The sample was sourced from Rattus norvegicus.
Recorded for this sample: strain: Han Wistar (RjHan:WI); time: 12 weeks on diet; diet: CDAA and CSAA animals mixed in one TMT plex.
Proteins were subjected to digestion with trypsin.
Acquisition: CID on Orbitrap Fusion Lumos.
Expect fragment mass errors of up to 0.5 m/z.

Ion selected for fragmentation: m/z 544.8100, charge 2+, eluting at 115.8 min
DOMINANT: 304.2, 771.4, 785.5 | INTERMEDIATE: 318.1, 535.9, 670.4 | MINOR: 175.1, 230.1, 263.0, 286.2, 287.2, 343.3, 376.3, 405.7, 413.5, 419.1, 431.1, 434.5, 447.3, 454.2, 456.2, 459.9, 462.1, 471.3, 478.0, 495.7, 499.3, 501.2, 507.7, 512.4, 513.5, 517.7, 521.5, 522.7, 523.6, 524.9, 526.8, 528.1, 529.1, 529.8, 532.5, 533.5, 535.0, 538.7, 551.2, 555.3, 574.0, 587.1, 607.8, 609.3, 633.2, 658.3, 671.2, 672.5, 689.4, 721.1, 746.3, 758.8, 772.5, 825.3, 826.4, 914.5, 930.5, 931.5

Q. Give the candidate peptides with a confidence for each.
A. (tmt)-LLVDDER, 99%

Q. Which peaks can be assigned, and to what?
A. 785.5 = b5; 304.2 = y2; 535.9 = parent-H2O^2; 670.4 = b4; 419.1 = y3; 914.5 = b6; 175.1 = y1; 746.3 = y6; 456.2 = b2; 287.2 = y2-NH3; 286.2 = y2-H2O; 343.3 = b1; 671.2 = b4 iso1

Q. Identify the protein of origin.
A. Alpha-mannosidase (Man2b1, F7FG85), residues 828 to 834.